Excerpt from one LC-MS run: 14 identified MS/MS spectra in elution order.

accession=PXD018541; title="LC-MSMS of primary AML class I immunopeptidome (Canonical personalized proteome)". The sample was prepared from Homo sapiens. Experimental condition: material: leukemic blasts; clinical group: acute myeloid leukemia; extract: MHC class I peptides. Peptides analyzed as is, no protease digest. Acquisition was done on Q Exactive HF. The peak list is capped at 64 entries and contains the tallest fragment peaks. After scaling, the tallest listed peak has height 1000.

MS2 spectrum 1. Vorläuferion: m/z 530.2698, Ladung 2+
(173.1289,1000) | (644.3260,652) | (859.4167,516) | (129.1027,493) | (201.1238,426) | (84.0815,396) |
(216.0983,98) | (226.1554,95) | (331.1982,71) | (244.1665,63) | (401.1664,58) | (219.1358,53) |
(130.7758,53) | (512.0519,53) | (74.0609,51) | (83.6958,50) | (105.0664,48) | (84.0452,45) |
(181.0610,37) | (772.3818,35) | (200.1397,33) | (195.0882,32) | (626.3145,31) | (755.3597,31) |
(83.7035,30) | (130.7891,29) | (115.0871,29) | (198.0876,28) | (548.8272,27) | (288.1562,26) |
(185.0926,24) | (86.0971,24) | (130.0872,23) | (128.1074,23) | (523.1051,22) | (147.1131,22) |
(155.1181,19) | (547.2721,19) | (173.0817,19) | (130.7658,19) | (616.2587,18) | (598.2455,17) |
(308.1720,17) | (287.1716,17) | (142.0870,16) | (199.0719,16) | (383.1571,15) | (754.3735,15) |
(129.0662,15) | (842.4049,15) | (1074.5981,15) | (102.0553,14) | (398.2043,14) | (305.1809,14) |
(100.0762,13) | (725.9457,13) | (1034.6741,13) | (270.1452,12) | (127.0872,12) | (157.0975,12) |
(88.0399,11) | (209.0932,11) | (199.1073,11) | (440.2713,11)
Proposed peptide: TVSQPSESPK, probability 99%
Modified residues: none
Formula: C44H74N12O18
Precursor mass error: +0.6 ppm
Intensity explained: 83%
Backbone bonds with an ion: 7 of 9
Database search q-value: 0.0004
Measured neutral mass: 1058.525 Da
Matched peaks: y(1) (147.1131); y(2) (244.1665); y(3) (331.1982); y(5) (547.2721); y(6) (644.3260); y(7) (772.3818); y(8) (859.4167); b(2) (201.1238); b(3) (288.1562); y(1)-18 (129.1027); y(1)-17 (130.0872); y(2)-18 (226.1554); y(6)-18 (626.3145); y(7)-18 (754.3735); y(7)-17 (755.3597); b(3)-18 (270.1452); b(4)-18 (398.2043); a(1) (74.0609); a(2) (173.1289); PS-28 internal (157.0975); PS internal (185.0926); SQ-18 internal (198.0876); SQ internal (216.0983); PSES internal (401.1664); immonium E-18 (84.0452); immonium K-17 (84.0815); immonium E (102.0553)

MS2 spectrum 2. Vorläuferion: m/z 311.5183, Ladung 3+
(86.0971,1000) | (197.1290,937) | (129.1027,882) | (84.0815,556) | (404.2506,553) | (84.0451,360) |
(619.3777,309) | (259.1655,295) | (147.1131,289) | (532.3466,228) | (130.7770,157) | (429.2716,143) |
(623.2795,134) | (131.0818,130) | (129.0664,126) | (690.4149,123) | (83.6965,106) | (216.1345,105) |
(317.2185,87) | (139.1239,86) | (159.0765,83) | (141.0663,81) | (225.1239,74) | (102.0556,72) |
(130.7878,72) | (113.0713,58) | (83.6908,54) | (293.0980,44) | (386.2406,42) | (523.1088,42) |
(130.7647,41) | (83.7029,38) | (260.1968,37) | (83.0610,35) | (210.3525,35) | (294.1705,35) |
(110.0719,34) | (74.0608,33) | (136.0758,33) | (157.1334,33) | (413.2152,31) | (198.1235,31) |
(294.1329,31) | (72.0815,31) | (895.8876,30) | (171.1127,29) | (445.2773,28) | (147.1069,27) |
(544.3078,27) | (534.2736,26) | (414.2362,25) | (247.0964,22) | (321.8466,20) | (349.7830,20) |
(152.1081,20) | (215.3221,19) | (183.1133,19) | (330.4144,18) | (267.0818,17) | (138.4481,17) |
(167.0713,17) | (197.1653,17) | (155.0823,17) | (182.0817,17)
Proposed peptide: ELASKSGLK, probability 99%
Modified residues: none
Formula: C40H73N11O14
Precursor mass error: -0.8 ppm
Intensity explained: 57%
Backbone bonds with an ion: 7 of 8
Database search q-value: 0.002
Measured neutral mass: 931.533 Da
Matched peaks: y(1) (147.1131); y(1)(2+) (74.0608); y(2) (260.1968); y(3) (317.2185); y(4) (404.2506); y(5) (532.3466); y(6) (619.3777); y(7) (690.4149); y(1)-18 (129.1027); y(4)-18 (386.2406); b(2)-18 (225.1239); a(1) (102.0556); immonium E-18 (84.0451); immonium K-17 (84.0815); immonium L/I (86.0971)

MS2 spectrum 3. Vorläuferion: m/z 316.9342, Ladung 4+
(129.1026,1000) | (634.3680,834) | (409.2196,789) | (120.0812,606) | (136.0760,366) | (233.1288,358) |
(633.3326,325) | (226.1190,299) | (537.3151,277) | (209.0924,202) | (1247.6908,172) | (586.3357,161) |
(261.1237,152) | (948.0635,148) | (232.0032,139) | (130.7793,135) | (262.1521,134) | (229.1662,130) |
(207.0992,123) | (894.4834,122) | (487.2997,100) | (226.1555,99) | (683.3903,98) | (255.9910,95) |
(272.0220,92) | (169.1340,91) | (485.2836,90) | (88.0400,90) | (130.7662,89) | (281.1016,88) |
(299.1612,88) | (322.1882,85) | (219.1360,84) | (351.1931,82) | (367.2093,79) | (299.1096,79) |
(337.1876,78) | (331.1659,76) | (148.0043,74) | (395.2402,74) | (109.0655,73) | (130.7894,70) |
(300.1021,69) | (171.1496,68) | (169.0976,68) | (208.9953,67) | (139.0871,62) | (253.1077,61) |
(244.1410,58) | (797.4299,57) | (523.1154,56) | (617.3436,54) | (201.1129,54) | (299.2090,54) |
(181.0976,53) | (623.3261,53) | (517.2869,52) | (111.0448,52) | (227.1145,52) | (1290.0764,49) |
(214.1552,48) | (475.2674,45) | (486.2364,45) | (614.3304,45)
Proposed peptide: KNKPYPKSRF, probability 99%
Modified residues: none
Formula: C59H93N17O14
Precursor mass error: -0.9 ppm
Intensity explained: 37%
Backbone bonds with an ion: 6 of 9
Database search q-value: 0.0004
Measured neutral mass: 1263.708 Da
Matched peaks: y(2) (322.1882); y(3) (409.2196); y(4) (537.3151); y(5) (634.3680); y(6) (797.4299); y(7) (894.4834); y(5)-17 (617.3436); b(2)-17 (226.1190); b(5)-17 (614.3304); immonium F (120.0812); immonium Y (136.0760)

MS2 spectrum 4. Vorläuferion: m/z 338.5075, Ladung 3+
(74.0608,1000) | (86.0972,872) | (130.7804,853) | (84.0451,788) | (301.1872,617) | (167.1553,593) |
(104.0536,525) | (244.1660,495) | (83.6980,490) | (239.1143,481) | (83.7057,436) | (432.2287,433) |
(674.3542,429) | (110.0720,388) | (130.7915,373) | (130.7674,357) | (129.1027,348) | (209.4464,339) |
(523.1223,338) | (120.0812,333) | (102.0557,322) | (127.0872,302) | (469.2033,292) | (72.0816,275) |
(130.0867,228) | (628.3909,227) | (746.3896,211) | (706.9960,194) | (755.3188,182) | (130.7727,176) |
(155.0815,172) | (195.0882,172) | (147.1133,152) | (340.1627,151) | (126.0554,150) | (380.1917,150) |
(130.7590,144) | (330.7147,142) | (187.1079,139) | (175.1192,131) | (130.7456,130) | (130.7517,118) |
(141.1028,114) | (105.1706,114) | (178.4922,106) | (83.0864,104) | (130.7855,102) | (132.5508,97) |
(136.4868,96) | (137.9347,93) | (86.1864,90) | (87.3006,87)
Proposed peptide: TTHEIMGPK, probability 99%
Modified residues: none
Formula: C43H72N12O14S
Precursor mass error: -0.5 ppm
Intensity explained: 46%
Backbone bonds with an ion: 6 of 8
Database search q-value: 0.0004
Measured neutral mass: 1012.501 Da
Matched peaks: y(1) (147.1133); y(1)(2+) (74.0608); y(2) (244.1660); y(3) (301.1872); y(4) (432.2287); y(6) (674.3542); b(3) (340.1627); b(4) (469.2033); y(1)-18 (129.1027); y(1)-17 (130.0867); HEI internal (380.1917); immonium E-18 (84.0451); immonium L/I (86.0972); immonium E (102.0557); immonium M (104.0536); immonium H (110.0720)

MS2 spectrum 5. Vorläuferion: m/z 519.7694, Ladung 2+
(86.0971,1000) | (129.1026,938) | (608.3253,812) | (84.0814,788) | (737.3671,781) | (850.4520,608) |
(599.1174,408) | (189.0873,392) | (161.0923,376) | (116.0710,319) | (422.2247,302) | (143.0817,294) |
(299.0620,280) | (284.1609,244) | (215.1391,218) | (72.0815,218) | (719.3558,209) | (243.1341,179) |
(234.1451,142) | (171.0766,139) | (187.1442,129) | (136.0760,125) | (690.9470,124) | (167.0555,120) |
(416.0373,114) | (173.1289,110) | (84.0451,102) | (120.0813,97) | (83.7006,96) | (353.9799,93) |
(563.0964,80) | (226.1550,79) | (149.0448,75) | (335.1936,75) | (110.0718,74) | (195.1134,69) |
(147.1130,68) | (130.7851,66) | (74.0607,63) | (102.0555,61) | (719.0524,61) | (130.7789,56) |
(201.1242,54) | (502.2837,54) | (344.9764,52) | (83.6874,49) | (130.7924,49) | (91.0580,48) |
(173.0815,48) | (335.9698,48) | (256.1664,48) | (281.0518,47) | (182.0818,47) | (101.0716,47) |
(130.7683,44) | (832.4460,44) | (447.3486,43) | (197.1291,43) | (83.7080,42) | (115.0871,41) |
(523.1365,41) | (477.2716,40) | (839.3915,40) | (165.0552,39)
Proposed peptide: STLESVSTSK, probability 99%
Modified residues: none
Formula: C42H75N11O19
Precursor mass error: +0.2 ppm
Intensity explained: 68%
Backbone bonds with an ion: 7 of 9
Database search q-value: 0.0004
Measured neutral mass: 1037.524 Da
Matched peaks: y(1) (147.1130); y(2) (234.1451); y(3) (335.1936); y(4) (422.2247); y(6) (608.3253); y(7) (737.3671); y(8) (850.4520); b(2) (189.0873); y(1)-18 (129.1026); y(7)-18 (719.3558); y(8)-18 (832.4460); b(2)-18 (171.0766); b(3)-18 (284.1609); a(2) (161.0923); TL-28 internal (187.1442); TL-18 internal (197.1291); TL internal (215.1391); LE internal (243.1341); immonium V (72.0815); immonium T (74.0607); immonium E-18 (84.0451); immonium K-17 (84.0814); immonium L/I (86.0971); immonium E (102.0555)

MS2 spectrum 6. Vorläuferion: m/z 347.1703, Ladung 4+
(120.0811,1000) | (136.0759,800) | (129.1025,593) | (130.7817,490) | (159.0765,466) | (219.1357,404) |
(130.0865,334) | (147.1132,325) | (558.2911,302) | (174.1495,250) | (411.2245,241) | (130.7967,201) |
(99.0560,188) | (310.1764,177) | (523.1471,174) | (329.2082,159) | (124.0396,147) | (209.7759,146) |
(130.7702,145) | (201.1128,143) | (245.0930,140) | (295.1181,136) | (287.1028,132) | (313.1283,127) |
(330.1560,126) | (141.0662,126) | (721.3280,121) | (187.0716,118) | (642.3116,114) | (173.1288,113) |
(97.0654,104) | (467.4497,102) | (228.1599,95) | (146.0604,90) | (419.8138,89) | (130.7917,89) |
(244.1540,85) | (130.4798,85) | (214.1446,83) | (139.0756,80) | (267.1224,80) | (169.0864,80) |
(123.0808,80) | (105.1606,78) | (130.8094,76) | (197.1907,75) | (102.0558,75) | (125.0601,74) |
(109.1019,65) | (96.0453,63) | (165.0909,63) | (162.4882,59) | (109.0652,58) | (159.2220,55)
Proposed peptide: DAYRQGHFTYK, probability 99%
Modified residues: none
Formula: C63H88N18O18
Precursor mass error: -0.2 ppm
Intensity explained: 44%
Backbone bonds with an ion: 5 of 10
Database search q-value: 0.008
Measured neutral mass: 1384.652 Da
Matched peaks: y(1) (147.1132); y(2) (310.1764); y(3) (411.2245); y(4) (558.2911); b(2) (187.0716); y(1)-18 (129.1025); y(1)-17 (130.0865); a(2) (159.0765); immonium F (120.0811); immonium Y (136.0759)

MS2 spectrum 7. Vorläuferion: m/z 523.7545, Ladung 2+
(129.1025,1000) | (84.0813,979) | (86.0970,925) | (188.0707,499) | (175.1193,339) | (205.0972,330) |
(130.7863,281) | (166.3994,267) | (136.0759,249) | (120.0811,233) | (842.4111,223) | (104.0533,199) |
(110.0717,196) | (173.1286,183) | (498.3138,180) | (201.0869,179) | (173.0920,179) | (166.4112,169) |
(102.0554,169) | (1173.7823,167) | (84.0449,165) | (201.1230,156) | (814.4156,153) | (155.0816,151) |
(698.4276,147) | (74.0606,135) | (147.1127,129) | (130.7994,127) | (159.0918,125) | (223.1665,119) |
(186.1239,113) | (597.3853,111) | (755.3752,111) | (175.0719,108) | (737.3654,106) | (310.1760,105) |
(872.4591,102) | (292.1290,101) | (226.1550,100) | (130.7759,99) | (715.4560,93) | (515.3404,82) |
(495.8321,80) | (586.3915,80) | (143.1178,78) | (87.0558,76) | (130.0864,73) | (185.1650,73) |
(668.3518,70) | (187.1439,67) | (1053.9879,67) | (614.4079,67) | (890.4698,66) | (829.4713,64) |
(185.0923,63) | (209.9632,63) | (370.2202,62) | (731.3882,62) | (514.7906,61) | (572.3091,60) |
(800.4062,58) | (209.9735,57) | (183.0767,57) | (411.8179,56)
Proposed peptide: NVRPSNSSW, probability 90%
Modified residues: none
Formula: C44H67N15O15
Precursor mass error: +0.3 ppm
Intensity explained: 13%
Backbone bonds with an ion: 4 of 8
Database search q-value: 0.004
Measured neutral mass: 1045.494 Da
Matched peaks: y(1) (205.0972); y(2) (292.1290); b(3) (370.2202); b(6) (668.3518); b(7) (755.3752); b(8) (842.4111); b(7)-18 (737.3654); a(1) (87.0558); a(2) (186.1239); a(8) (814.4156); immonium W (159.0918)

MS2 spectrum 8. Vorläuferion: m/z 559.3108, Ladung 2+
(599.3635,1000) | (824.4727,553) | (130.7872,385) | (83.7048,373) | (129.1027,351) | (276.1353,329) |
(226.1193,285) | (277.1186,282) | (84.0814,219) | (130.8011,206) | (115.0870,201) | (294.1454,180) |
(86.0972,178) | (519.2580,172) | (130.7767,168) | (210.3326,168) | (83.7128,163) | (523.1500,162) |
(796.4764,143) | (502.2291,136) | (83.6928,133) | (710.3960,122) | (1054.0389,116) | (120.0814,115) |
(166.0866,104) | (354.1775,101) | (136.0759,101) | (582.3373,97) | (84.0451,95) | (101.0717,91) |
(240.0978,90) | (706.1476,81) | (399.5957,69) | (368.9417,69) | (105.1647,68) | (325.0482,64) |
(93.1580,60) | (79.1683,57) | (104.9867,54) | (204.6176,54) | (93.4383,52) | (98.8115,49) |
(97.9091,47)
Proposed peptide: RSKLNPQQF, probability 90%
Modified residues: none
Formula: C49H80N16O14
Precursor mass error: +2.7 ppm
Intensity explained: 50%
Backbone bonds with an ion: 3 of 8
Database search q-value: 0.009
Measured neutral mass: 1116.607 Da
Matched peaks: y(1) (166.0866); y(2) (294.1454); y(4) (519.2580); b(5) (599.3635); b(7) (824.4727); y(2)-18 (276.1353); y(2)-17 (277.1186); y(4)-17 (502.2291); b(5)-17 (582.3373); a(7) (796.4764); PQQ internal (354.1775); immonium Q-17 (84.0451); immonium K-17 (84.0814); immonium L/I (86.0972); immonium Q (101.0717); immonium F (120.0814)

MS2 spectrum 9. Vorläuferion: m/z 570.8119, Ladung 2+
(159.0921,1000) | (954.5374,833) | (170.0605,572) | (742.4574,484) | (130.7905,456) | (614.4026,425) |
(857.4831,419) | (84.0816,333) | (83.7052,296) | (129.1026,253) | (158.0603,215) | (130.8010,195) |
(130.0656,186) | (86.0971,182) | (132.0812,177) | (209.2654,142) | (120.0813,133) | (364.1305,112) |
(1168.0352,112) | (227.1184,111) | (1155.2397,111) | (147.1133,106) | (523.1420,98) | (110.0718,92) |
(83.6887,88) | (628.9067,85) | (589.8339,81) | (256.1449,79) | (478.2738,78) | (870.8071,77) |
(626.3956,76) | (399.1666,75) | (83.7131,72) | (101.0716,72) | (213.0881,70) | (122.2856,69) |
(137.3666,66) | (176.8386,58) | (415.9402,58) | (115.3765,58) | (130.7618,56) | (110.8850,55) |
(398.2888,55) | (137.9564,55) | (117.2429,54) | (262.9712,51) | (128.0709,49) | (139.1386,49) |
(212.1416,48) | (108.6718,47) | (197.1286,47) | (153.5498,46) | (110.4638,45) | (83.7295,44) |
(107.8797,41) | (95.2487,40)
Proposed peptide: WPDQPRITK, probability 99%
Modified residues: none
Formula: C52H81N15O14
Precursor mass error: +0.4 ppm
Intensity explained: 48%
Backbone bonds with an ion: 5 of 8
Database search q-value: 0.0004
Measured neutral mass: 1139.609 Da
Matched peaks: y(1) (147.1133); y(5) (614.4026); y(6) (742.4574); y(7) (857.4831); y(8) (954.5374); b(3) (399.1666); y(1)-18 (129.1026); a(2) (256.1449); PD internal (213.0881); immonium K-17 (84.0816); immonium L/I (86.0971); immonium Q (101.0716); immonium W (159.0921)

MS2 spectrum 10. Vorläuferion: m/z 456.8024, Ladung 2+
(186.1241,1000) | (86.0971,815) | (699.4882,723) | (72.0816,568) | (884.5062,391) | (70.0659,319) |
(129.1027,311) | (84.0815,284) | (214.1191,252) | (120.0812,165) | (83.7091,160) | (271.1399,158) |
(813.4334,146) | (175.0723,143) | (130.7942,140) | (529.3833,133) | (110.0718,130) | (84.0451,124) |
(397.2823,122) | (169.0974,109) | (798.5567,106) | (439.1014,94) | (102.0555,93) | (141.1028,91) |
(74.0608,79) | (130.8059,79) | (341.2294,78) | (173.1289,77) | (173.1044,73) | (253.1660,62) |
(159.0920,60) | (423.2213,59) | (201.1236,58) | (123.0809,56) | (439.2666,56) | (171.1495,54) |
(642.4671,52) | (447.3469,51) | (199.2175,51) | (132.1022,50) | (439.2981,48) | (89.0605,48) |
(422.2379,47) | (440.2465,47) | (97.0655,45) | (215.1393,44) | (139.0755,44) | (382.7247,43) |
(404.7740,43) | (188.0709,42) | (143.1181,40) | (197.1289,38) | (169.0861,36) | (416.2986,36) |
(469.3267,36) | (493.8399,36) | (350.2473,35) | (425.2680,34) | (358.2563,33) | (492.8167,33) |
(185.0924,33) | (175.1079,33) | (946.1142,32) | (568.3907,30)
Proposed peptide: NVGLIRKL, probability 99%
Modified residues: none
Formula: C41H77N13O10
Precursor mass error: -1.5 ppm
Intensity explained: 49%
Backbone bonds with an ion: 6 of 7
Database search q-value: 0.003
Measured neutral mass: 911.590 Da
Matched peaks: y(1) (132.1022); y(3) (416.2986); y(4) (529.3833); y(5) (642.4671); y(6) (699.4882); y(6)(2+) (350.2473); y(7) (798.5567); b(2) (214.1191); b(3) (271.1399); a(2) (186.1241); immonium V (72.0816); immonium K-17 (84.0815); immonium L/I (86.0971)

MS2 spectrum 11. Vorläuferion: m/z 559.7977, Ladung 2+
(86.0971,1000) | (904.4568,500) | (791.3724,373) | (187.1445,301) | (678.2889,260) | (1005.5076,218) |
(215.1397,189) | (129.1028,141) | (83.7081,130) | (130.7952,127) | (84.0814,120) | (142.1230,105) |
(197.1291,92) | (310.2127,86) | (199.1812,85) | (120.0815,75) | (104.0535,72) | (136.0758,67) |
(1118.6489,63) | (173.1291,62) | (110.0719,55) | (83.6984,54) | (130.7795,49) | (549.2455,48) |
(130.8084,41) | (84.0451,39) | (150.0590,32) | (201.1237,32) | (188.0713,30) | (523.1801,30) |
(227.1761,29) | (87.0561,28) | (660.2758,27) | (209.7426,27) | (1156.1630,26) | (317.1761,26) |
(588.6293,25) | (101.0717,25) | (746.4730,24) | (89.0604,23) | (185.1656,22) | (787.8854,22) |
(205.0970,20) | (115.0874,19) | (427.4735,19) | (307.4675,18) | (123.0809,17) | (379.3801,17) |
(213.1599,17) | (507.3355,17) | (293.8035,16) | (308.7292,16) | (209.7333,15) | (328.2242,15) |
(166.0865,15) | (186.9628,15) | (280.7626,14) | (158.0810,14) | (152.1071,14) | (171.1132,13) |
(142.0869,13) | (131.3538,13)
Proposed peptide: ITLIERENM, probability 99%
Modified residues: none
Formula: C47H83N13O16S
Precursor mass error: +0.6 ppm
Intensity explained: 67%
Backbone bonds with an ion: 6 of 8
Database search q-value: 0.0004
Measured neutral mass: 1117.581 Da
Matched peaks: y(1) (150.0590); y(4) (549.2455); y(5) (678.2889); y(6) (791.3724); y(7) (904.4568); y(8) (1005.5076); b(2) (215.1397); b(3) (328.2242); y(5)-18 (660.2758); b(2)-18 (197.1291); b(3)-18 (310.2127); a(2) (187.1445); LI-28 internal (199.1812); LI internal (227.1761); immonium E-18 (84.0451); immonium L/I (86.0971); immonium N (87.0561); immonium M (104.0535)

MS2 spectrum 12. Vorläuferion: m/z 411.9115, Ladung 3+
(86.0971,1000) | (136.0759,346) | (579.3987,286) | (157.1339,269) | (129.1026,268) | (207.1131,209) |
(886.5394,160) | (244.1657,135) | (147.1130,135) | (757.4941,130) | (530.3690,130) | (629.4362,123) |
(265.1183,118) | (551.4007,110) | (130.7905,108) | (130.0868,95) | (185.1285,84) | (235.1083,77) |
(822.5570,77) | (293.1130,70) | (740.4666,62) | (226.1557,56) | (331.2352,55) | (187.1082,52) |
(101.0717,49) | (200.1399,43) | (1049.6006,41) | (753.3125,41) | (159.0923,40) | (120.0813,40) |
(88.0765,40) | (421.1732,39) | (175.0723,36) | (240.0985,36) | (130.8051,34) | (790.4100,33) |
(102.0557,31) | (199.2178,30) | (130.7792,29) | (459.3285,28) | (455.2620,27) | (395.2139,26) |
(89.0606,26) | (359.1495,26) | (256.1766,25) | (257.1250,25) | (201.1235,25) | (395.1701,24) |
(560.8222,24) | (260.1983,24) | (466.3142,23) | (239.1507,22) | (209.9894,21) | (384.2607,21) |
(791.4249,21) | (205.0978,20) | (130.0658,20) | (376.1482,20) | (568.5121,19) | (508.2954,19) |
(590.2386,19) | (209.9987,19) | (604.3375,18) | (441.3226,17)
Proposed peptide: LAYEQVAKALK, probability 99%
Modified residues: none
Formula: C57H96N14O16
Precursor mass error: -0.2 ppm
Intensity explained: 69%
Backbone bonds with an ion: 10 of 10
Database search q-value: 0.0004
Measured neutral mass: 1232.713 Da
Matched peaks: y(1) (147.1130); y(2) (260.1983); y(3) (331.2352); y(4) (459.3285); y(5) (530.3690); y(6) (629.4362); y(7) (757.4941); y(8) (886.5394); y(9) (1049.6006); y(10)(2+) (560.8222); b(2) (185.1285); y(1)-18 (129.1026); y(1)-17 (130.0868); y(4)-18 (441.3226); y(7)-17 (740.4666); a(2) (157.1339); AK internal (200.1399); AY-28 internal (207.1131); AY internal (235.1083); YE-28 internal (265.1183); YE internal (293.1130); AKAL internal (384.2607); YEQ internal (421.1732); immonium L/I (86.0971); immonium Q (101.0717); immonium E (102.0557); immonium Y (136.0759)

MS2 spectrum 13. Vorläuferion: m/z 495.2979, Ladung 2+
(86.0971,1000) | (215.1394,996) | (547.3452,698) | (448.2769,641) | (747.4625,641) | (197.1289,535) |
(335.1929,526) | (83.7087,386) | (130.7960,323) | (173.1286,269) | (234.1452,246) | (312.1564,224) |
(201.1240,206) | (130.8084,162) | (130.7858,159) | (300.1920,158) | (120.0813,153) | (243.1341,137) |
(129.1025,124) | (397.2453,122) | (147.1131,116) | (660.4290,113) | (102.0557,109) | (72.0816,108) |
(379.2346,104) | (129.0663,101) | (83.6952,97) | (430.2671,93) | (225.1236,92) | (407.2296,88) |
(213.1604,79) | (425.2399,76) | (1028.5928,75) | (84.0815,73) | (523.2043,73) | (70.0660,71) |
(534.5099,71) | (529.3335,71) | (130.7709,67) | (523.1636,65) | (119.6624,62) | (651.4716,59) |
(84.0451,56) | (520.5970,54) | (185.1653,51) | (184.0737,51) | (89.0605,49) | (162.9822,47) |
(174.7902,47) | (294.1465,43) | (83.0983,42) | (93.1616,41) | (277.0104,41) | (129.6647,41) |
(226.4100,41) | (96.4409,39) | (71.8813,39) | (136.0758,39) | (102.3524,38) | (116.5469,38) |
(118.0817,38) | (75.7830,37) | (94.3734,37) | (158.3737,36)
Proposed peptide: EISLVLTSK, probability 99%
Modified residues: none
Formula: C44H80N10O15
Precursor mass error: +0.8 ppm
Intensity explained: 66%
Backbone bonds with an ion: 7 of 8
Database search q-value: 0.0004
Measured neutral mass: 988.581 Da
Matched peaks: y(1) (147.1131); y(2) (234.1452); y(3) (335.1929); y(4) (448.2769); y(5) (547.3452); y(6) (660.4290); y(7) (747.4625); b(2) (243.1341); y(1)-18 (129.1025); y(4)-18 (430.2671); y(5)-18 (529.3335); b(2)-18 (225.1236); b(3)-18 (312.1564); b(4)-18 (425.2399); a(1) (102.0557); a(2) (215.1394); IS-28 internal (173.1286); LV-28 internal (185.1653); IS internal (201.1240); LV internal (213.1604); SLV internal (300.1920); immonium V (72.0816); immonium E-18 (84.0451); immonium K-17 (84.0815); immonium L/I (86.0971)

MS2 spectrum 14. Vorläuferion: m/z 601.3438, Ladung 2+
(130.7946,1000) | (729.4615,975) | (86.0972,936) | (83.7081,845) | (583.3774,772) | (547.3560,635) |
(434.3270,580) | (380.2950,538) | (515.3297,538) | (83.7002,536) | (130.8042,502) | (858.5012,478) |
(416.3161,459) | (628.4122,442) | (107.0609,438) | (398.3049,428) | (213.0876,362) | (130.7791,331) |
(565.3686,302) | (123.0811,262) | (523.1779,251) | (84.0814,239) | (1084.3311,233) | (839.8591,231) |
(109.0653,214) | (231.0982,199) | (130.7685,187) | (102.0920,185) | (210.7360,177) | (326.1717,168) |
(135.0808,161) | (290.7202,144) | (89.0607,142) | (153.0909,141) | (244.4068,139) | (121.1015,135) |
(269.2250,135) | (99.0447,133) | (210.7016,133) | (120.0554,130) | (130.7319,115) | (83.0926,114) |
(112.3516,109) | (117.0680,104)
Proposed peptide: ETLETIINRL, probability 99%
Modified residues: none
Formula: C52H92N14O18
Precursor mass error: +1.4 ppm
Intensity explained: 27%
Backbone bonds with an ion: 5 of 9
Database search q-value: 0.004
Measured neutral mass: 1200.673 Da
Matched peaks: y(4) (515.3297); y(5) (628.4122); y(6) (729.4615); y(7) (858.5012); b(2) (231.0982); b(2)-18 (213.0876); b(3)-18 (326.1717); immonium L/I (86.0972)